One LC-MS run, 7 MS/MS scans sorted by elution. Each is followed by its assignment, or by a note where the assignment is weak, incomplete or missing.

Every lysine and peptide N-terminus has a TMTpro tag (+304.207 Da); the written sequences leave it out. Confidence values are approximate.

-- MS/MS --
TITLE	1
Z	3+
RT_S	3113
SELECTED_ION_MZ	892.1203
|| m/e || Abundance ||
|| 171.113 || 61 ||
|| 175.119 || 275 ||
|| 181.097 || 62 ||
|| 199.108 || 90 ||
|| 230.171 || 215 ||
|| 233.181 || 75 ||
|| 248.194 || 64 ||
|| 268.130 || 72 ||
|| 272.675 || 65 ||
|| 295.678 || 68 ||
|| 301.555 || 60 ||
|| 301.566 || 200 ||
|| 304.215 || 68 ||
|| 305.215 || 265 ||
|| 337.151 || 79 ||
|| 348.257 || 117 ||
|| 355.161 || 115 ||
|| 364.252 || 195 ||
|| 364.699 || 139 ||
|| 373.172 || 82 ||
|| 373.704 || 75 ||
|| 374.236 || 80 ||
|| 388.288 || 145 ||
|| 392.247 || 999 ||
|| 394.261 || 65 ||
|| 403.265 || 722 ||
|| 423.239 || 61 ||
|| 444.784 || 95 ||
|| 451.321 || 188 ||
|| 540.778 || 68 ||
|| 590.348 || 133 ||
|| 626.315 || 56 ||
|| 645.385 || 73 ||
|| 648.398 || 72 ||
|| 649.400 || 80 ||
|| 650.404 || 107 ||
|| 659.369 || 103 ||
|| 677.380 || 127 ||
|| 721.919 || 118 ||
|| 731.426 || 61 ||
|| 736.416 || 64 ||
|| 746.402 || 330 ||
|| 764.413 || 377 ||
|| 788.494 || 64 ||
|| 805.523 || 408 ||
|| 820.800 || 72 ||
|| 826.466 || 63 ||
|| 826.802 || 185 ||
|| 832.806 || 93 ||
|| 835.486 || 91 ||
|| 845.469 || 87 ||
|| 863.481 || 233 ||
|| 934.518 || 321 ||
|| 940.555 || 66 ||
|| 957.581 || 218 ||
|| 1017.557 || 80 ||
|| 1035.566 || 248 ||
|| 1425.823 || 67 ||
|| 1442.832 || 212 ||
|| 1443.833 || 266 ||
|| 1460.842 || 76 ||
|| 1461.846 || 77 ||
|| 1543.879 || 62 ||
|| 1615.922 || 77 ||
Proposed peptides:
1) SPTSSVATPSSTIS(ph)T(ph)PTKR isolated at M+1 (30%)
2) SPTSSVATPSS(ph)TIST(ph)PTKR isolated at M+1 (15%)
3) SPTSSVAT(ph)PSSTIST(ph)PTKR isolated at M+1 (15%)
4) SPTSSVATPSST(ph)IST(ph)PTKR isolated at M+1 (15%)
5) anything else (25%)
Neutral mass: 2673.339 Da (M+1 peak)
Marked peaks for the first candidate:
- b1, 392.247
- y4++, 403.265
- y4, 805.523
- b5, 764.413
- b5-H2O, 746.402
- b7, 934.518
- y1, 175.119
- whole tag, 305.215
- b8, 1035.566
- b6, 863.481
- a1, 364.252
- b3, 590.348
- b4, 677.380
- b4-H2O, 659.369
- y5-H3PO4++, 444.784
- a6, 835.486
- int. PT, 199.108
- b6-H2O, 845.469
- int. PTSS, 373.172
- b8-H2O, 1017.557
- y2++, 304.215
- y4-H2O++, 394.261
- a5, 736.416
- y4-NH3, 788.494
- int. PT-H2O, 181.097
- int. VA, 171.113

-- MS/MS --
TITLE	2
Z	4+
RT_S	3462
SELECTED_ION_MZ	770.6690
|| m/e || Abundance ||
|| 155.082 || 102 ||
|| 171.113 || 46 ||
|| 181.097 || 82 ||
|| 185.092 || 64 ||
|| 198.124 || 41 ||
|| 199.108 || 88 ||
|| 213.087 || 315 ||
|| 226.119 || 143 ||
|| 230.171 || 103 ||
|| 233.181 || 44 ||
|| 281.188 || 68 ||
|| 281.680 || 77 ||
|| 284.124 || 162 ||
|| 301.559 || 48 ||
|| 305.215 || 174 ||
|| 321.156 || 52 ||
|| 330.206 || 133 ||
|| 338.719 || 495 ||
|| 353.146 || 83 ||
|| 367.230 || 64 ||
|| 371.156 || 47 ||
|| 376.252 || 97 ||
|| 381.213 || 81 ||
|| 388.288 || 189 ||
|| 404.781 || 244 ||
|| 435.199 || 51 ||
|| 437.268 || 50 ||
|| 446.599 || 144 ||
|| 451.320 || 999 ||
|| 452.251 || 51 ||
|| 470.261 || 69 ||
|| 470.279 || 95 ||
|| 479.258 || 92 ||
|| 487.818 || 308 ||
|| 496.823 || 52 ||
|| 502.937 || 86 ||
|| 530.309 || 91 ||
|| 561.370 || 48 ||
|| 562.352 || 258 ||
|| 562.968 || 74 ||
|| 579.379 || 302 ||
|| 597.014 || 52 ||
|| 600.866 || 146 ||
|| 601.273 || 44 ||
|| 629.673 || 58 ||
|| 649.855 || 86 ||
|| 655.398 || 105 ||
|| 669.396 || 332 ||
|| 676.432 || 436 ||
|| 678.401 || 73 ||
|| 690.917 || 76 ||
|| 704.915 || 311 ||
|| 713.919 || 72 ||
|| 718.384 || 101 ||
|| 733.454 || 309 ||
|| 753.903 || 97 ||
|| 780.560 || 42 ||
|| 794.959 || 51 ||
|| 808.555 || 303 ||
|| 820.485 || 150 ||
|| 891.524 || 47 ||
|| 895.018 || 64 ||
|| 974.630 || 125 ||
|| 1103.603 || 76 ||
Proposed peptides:
1) AKPS(ph)PEHAPTISAPDASGPQK isolated at M+1 (99%)
Source protein: Peroxisomal biogenesis factor 19 (Pex19, Q8VCI5); Location: 32-52; Neutral mass: 3078.647 Da (M+1 peak)
Marked peaks:
- y1, 451.320
- y3++, 338.719
- y3, 676.432
- b7-H3PO4++, 669.396
- int. PD, 213.087
- b8-H3PO4++, 704.915
- y4, 733.454
- b4-H3PO4++, 487.818
- b2, 808.555
- y2, 579.379
- y2-NH3, 562.352
- b2++, 404.781
- whole tag, 305.215
- int. APD, 284.124
- y5, 820.485
- b6-H3PO4++, 600.866
- int. PQ, 226.119
- y3-NH3++, 330.206
- b4-H3PO4, 974.630
- int. GP, 155.082
- b7++, 718.384
- b1, 376.252
- b8++, 753.903
- b7+++, 479.258
- int. PT, 199.108
- b6++, 649.855
- b8+++, 502.937
- int. PT-H2O, 181.097
- y2-NH3++, 281.680
- y8, 1103.603
- int. PTISA, 470.261
- int. PD-CO, 185.092
- y4++, 367.230
- int. PEHA, 435.199
- y2-H2O, 561.370
- int. SAPD, 371.156
- y6, 891.524
- int. PT-CO, 171.113
- a2, 780.560
- int. PQ-CO, 198.124

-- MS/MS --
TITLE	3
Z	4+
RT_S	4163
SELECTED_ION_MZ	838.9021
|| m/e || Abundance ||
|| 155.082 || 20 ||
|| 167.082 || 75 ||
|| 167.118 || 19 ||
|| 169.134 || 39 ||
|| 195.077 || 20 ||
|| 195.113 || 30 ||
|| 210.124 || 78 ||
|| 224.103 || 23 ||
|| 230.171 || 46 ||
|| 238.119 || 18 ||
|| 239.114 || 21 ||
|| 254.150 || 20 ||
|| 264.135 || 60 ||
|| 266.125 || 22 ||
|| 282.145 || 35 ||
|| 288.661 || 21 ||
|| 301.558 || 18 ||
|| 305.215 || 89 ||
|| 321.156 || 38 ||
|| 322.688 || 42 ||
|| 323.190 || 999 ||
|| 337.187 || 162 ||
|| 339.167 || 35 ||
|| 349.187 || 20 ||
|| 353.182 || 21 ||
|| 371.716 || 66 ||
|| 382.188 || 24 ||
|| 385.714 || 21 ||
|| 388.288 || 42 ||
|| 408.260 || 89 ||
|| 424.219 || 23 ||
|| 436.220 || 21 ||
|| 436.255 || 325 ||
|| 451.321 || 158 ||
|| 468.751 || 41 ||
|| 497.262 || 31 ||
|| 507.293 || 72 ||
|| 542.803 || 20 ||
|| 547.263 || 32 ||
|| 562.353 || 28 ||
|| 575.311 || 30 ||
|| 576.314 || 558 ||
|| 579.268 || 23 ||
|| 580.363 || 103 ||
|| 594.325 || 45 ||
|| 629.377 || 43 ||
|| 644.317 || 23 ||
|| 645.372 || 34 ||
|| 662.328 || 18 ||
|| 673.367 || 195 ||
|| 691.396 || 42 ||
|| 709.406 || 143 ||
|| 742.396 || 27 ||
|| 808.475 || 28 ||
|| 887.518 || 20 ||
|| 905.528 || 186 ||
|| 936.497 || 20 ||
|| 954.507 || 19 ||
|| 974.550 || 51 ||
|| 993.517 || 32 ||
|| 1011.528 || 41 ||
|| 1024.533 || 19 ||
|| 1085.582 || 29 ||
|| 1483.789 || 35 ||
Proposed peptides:
1) MAS(ph)PPPSGPPSAAHTPFHQS(ph)PVEEK isolated at M+1 (95%)
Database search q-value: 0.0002; Source protein: Microtubule-associated protein 1A (Map1a, Q9QYR6); Location: 989-1013; Neutral mass: 3351.579 Da (M+1 peak)
Marked peaks:
- b3-H3PO4, 576.314
- b1, 436.255
- b4-H3PO4, 673.367
- y5, 905.528
- y1, 451.321
- y3, 709.406
- y2, 580.363
- a1, 408.260
- whole tag, 305.215
- b2, 507.293
- int. PPS-H2O, 264.135
- y6-H3PO4, 974.550
- y3-H2O, 691.396
- b8-H3PO4, 1011.528
- int. PPS, 282.145
- y10-H3PO4, 1483.789
- int. PPSG, 339.167
- int. PP, 195.113
- y4, 808.475
- y2-H2O, 562.353
- y10-H3PO4++, 742.396
- int. PFH, 382.188
- int. PPSAA, 424.219
- int. HQ, 266.125
- int. HT, 239.114
- int. PPPSG, 436.220
- int. PPSA, 353.182
- y5-H2O, 887.518
- int. GP, 155.082
- y16-H3PO4++, 1024.533
- int. PP-CO, 167.118
- b7-H3PO4, 954.507

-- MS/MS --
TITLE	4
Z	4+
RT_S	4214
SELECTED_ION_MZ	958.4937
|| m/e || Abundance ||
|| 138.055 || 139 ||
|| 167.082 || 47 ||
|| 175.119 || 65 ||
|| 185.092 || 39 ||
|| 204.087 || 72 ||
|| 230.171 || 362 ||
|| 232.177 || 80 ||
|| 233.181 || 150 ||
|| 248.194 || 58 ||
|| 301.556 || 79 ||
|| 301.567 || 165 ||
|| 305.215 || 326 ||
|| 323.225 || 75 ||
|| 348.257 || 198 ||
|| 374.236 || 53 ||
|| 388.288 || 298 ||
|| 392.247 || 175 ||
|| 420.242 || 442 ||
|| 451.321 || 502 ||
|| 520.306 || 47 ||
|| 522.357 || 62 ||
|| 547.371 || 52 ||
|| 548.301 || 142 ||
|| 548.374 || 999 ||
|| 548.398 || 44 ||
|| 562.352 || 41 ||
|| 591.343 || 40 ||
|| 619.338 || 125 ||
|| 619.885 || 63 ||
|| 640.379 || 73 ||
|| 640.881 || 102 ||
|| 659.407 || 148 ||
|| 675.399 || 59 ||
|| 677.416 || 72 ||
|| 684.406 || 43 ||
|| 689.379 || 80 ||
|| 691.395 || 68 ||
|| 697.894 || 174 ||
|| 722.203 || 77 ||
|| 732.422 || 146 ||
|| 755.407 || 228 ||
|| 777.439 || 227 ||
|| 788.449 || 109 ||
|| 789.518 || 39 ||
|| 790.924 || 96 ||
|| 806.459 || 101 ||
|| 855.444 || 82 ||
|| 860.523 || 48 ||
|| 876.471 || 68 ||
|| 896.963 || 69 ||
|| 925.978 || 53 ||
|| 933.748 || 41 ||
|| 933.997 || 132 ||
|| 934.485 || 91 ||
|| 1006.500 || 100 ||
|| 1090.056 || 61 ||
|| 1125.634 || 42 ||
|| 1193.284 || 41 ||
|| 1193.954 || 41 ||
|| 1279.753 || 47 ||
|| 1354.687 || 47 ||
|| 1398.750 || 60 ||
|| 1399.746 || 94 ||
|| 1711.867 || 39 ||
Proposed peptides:
1) DQALKDDDAETGLT(ph)DGEEKEEPK isolated at M+1 (85%)
2) DQALKDDDAET(ph)GLTDGEEKEEPK isolated at M+1 (15%)
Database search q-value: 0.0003; Source protein: Synaptotagmin-1 (Syt1, P46096); Location: 115-137; Neutral mass: 3829.946 Da (M+1 peak)
Marked peaks for the first candidate:
- y2, 548.374
- y1, 451.321
- b1, 420.242
- whole tag, 305.215
- b8++, 755.407
- y8++, 777.439
- a1, 392.247
- b7++, 697.894
- y3-H2O, 659.407
- b4, 732.422
- b2, 548.301
- precursor-H3PO4++++ isotope, 933.997
- b3, 619.338
- y4-H2O, 788.449
- b6++ isotope, 640.881
- y4, 806.459
- b9++, 790.924
- b12++, 934.485
- b10++, 855.444
- b7-NH3++, 689.379
- b6++, 640.379
- y3, 677.416
- b11-H2O++, 896.963
- int. EEK, 691.395
- y10-H3PO4++, 876.471
- y5++, 619.885
- b15-H3PO4++, 1090.056
- y6-H2O++, 675.399
- a2, 520.306
- b6, 1279.753
- y6++, 684.406
- precursor-H3PO4++++, 933.748
- int. EK, 562.352
- a3, 591.343

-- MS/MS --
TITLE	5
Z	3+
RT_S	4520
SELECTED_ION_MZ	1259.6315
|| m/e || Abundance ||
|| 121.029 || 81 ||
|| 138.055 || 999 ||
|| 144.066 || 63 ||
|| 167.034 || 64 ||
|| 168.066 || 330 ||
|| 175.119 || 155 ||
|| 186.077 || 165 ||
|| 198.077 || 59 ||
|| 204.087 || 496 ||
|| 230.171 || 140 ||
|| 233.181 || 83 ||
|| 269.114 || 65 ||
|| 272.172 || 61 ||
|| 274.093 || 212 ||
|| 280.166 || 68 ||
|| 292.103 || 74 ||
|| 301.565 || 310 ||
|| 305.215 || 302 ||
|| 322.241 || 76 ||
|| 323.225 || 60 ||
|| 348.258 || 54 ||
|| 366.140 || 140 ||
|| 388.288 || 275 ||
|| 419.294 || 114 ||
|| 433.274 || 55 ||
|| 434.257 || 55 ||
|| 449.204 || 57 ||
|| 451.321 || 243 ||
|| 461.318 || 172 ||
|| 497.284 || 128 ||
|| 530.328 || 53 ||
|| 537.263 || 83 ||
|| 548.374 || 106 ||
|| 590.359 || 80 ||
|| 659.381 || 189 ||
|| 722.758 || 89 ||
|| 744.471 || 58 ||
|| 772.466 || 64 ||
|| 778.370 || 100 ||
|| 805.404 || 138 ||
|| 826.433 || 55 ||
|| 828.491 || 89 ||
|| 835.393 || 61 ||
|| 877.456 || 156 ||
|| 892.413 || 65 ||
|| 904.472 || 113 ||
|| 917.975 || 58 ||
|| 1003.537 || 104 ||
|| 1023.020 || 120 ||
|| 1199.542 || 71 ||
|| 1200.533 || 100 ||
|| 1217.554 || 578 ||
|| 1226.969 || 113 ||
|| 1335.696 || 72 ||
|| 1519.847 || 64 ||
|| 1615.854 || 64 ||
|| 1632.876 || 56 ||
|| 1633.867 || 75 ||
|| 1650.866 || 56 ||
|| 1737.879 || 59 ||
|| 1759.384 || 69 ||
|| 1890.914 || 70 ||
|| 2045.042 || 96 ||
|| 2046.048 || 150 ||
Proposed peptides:
1) RES(ph)LTSFGNGPLSPGGPSKPGGGGGGPGSSSTSR isolated at M+2 (60%)
2) RESLT(ph)SFGNGPLSPGGPSKPGGGGGGPGSSSTSR isolated at M+2 (10%)
3) RESLTSFGNGPLS(ph)PGGPSKPGGGGGGPGSSSTSR isolated at M+2 (10%)
4) RESLTS(ph)FGNGPLSPGGPSKPGGGGGGPGSSSTSR isolated at M+2 (10%)
Source protein: Inositol 1,4,5-trisphosphate-gated calcium channel ITPR1 (Itpr1, P11881); Location: 1753-1786; Neutral mass: 3775.873 Da (M+2 peak)
Marked peaks for the first candidate:
- y15, 1217.554
- whole tag, 305.215
- b3-H3PO4, 659.381
- b1, 461.318
- y1, 175.119
- y21 isotope, 2046.048
- y21++, 1023.020
- y15-NH3, 1200.533
- y8, 778.370
- y21, 2045.042
- int. PGGPSK, 828.491
- y5, 537.263
- b2, 590.359
- b13-H3PO4 isotope, 1633.867
- b10-H3PO4, 1335.696
- y15-H2O, 1199.542
- y10, 892.413
- b4-H3PO4, 772.466
- y9, 835.393
- b13-H3PO4, 1632.876

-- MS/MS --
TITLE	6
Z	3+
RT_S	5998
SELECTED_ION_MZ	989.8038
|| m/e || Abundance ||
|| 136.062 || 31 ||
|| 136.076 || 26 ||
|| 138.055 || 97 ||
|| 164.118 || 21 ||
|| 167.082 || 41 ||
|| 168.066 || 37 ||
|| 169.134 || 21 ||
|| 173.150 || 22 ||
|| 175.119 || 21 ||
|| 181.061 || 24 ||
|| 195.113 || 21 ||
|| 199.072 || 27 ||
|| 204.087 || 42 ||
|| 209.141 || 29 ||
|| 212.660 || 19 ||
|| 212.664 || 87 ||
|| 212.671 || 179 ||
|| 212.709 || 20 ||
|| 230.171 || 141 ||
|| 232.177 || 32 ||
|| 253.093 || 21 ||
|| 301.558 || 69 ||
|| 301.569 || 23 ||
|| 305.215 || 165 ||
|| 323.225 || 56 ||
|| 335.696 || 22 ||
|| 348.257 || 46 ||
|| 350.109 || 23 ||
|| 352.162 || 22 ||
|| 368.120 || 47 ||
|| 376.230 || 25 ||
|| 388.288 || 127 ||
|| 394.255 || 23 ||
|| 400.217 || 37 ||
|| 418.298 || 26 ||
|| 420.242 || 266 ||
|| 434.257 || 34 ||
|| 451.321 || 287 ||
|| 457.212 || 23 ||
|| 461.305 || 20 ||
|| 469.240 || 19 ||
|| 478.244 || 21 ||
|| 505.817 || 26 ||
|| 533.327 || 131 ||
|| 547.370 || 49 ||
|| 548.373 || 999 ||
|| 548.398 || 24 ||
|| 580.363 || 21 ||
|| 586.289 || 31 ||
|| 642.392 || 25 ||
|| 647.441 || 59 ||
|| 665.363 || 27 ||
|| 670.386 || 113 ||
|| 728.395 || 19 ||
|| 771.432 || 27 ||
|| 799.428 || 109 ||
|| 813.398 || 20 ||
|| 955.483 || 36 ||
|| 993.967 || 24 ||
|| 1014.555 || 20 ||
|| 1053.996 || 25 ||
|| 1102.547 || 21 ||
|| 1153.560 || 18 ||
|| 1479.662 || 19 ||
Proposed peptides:
1) DLHESS(ph)FSLSGS(ph)QIDDHVPK isolated at M+1 (15%)
2) DLHES(ph)SFSLSGS(ph)QIDDHVPK isolated at M+1 (15%)
3) DLHES(ph)SFS(ph)LSGSQIDDHVPK isolated at M+1 (15%)
4) DLHESS(ph)FS(ph)LSGSQIDDHVPK isolated at M+1 (10%)
5) anything else (45%)
Neutral mass: 2966.390 Da (M+1 peak)
Marked peaks for the first candidate:
- y2, 548.373
- y1, 451.321
- b1, 420.242
- whole tag, 305.215
- b2, 533.327
- b3, 670.386
- b4, 799.428
- y3, 647.441
- int. DDH, 368.120
- b4++, 400.217
- b6-H3PO4, 955.483
- a4, 771.432
- a3, 642.392
- int. DHV, 352.162
- b3++, 335.696
- b7-H3PO4, 1102.547
- int. DH, 253.093
- b6-H3PO4++, 478.244
- y6, 1014.555

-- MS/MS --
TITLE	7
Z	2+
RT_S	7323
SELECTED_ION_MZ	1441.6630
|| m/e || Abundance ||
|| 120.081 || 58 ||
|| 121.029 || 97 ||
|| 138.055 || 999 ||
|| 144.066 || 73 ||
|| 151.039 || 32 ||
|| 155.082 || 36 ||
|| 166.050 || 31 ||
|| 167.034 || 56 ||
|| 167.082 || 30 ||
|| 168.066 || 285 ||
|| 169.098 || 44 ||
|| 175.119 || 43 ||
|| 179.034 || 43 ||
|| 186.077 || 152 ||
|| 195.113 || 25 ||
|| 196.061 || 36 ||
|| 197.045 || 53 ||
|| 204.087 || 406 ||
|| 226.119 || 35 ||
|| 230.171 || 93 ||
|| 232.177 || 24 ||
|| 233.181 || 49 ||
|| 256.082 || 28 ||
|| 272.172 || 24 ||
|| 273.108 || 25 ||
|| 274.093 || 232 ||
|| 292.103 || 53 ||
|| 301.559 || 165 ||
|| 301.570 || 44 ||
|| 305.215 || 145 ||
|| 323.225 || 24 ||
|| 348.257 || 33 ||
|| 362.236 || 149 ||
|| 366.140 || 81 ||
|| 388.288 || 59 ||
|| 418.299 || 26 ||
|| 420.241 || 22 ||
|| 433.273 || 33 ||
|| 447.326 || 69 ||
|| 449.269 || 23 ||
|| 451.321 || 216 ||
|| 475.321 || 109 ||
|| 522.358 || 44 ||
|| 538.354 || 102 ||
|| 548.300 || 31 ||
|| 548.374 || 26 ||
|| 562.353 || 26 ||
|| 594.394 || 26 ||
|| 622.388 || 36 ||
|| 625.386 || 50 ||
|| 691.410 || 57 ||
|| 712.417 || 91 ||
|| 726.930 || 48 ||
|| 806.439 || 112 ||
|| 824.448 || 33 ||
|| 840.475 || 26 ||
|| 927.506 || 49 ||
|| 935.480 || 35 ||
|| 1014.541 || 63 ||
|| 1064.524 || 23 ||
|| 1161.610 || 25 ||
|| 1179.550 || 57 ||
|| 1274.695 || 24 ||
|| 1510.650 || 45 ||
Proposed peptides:
1) GLFS(ph)DEEDSEDLFSSQSSSK (98%)
Source protein: WASH complex subunit 2 (Washc2, Q6PGL7); Location: 530-549; Neutral mass: 2881.311 Da
Marked peaks:
- y1, 451.321
- b1, 362.236
- whole tag, 305.215
- b5-H3PO4, 806.439
- b2, 475.321
- y2, 538.354
- y4, 712.417
- a2, 447.326
- y7, 1014.541
- immonium F, 120.081
- b8-H3PO4, 1179.550
- b4-H3PO4, 691.410
- y3, 625.386
- y6, 927.506
- b11-H3PO4, 1510.650
- b3, 622.388
- b6-H3PO4, 935.480
- a3, 594.394
- y5, 840.475
- y8, 1161.610
- y9, 1274.695
- b7-H3PO4, 1064.524

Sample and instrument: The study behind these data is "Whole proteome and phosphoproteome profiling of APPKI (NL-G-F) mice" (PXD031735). Species of origin: Mus musculus. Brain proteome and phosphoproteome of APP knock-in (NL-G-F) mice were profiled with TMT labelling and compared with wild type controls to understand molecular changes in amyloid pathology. Sample details: material: brain. Digested with trypsin. Fragmentation: HCD; instrument: Q Exactive HF.